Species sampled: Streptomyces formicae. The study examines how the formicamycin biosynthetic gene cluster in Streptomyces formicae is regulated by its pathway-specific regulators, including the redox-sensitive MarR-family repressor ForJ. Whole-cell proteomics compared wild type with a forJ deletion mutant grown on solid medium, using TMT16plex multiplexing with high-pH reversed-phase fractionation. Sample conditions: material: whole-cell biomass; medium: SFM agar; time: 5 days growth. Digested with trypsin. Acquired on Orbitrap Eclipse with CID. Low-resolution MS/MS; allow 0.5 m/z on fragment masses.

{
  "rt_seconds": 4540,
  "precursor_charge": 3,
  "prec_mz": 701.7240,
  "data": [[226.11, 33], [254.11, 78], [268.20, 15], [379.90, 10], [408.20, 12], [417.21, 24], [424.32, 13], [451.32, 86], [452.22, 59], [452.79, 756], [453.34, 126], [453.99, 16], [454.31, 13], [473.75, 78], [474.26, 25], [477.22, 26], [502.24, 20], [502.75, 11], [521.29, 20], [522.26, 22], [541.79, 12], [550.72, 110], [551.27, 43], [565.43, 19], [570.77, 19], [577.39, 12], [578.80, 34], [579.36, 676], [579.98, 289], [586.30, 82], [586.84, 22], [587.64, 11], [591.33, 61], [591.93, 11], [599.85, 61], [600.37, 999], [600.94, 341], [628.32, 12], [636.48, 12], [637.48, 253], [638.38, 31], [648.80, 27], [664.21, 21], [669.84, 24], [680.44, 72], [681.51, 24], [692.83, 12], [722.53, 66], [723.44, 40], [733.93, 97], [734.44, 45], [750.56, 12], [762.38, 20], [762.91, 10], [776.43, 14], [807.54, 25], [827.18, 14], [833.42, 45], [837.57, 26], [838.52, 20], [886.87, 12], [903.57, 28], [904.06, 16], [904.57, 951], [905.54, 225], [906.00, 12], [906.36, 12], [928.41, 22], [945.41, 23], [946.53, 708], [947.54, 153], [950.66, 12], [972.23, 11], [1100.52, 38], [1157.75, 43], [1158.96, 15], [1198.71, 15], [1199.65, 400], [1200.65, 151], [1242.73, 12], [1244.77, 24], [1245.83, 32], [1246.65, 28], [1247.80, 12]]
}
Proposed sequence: (tmtpro)-GDPSDGLPGVPGIGEK(tmtpro) (confident)
Modified residues: a TMTpro tag on the N-terminus and a TMTpro tag on K16
Formula: C80[13C]14H153N19[15N]4O30
Share of listed intensity explained: 72%
Bond coverage: 8 of 15
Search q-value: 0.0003
Order not fixed by the main ion series: G1-D2, P3-G6, P8-G9, G12-I13, G14-E15
Peak annotations: b10 2+ at 600.37; y6 at 904.57; y6 2+ at 452.79; b7 at 946.53; y9 2+ at 579.36; b10 at 1199.65; y3 at 637.48; y6 13C at 905.54; b7 13C at 947.54; b10 13C at 1200.65; b9 2+ at 550.72; b13 2+ at 733.93; y1 at 451.32; b10-H2O 2+ at 591.33; b6 at 833.42; y9 at 1157.75; b9 at 1100.52; y3 13C at 638.38; b11 2+ at 648.80; b2 at 477.22; y5 at 807.54; b7-H2O at 928.41